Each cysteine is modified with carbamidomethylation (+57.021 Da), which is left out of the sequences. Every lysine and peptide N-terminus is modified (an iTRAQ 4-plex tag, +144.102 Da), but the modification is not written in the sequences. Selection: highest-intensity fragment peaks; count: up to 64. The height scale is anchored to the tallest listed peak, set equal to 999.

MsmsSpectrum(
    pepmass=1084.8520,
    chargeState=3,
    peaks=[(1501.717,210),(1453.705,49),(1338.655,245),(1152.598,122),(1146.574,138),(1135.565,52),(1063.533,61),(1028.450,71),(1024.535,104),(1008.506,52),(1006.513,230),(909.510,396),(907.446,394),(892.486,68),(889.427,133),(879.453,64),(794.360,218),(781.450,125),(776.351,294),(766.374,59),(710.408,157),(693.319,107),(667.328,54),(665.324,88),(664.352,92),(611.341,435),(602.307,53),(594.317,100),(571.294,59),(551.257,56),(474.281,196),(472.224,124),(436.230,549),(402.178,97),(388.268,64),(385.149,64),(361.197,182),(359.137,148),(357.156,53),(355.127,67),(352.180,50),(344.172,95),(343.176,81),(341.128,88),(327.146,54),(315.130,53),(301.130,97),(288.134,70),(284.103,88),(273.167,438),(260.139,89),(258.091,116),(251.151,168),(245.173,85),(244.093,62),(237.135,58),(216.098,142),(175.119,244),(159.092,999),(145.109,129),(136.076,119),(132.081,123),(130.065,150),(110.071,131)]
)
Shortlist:
#1 QYPCTLVGTWNTWYGEQDQAVHLWR, probability 99%
Molecular formula: C146[13C]3H210N39[15N]O41S
Monoisotopic mass: 3251.5369 Da
Intensity explained: 87%
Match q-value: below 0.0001
Protein match: Protein NipSnap homolog 2 (Nipsnap2, O55126)
Position in protein: 100-124
Species: Mus musculus
Measured neutral mass: 3251.534 Da
Ion assignments:
y_1	175.119
y_2	361.197
y_3	474.281
y_4	611.341
y_5	710.408
y_6	781.450
y_7	909.510
y_8	1024.535
y_9	1152.598
y_11	1338.655
y_12	1501.717
b_1	273.167
b_2	436.230
b_4	693.319
b_5	794.360
b_6	907.446
b_7	1006.513
b_8	1063.533
y_2-NH3	344.172
y_4-NH3	594.317
y_7-NH3	892.486
y_9-NH3	1135.565
b_5-H2O	776.351
b_6-H2O	889.427
b_9-H2O	1146.574
a_1	245.173
a_4	665.324
a_6	879.453
internal NT	216.098
internal VH	237.135
internal QD	244.093
internal HL	251.151
internal PC	258.091
internal TW-CO	260.139
internal TW	288.134
internal WN	301.130
internal GEQ	315.130
internal PCT-H2O	341.128
internal PCT	359.137
internal TWN	402.178
internal PCTL	472.224
internal PCTLV	571.294
imm(H)	110.071
imm(Y)	136.076
imm(W)	159.092
cleaved tag	145.109

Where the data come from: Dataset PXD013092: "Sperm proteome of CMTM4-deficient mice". Material from Mus musculus was analysed. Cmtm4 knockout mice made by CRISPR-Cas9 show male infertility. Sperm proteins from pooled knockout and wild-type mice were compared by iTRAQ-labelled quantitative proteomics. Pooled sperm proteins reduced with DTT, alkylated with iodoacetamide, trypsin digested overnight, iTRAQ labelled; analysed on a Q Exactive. Experimental condition: material: sperm; itraq mix: Cmtm4 knockout and wild type. Cleavage enzyme: trypsin. Instrument used: Q Exactive.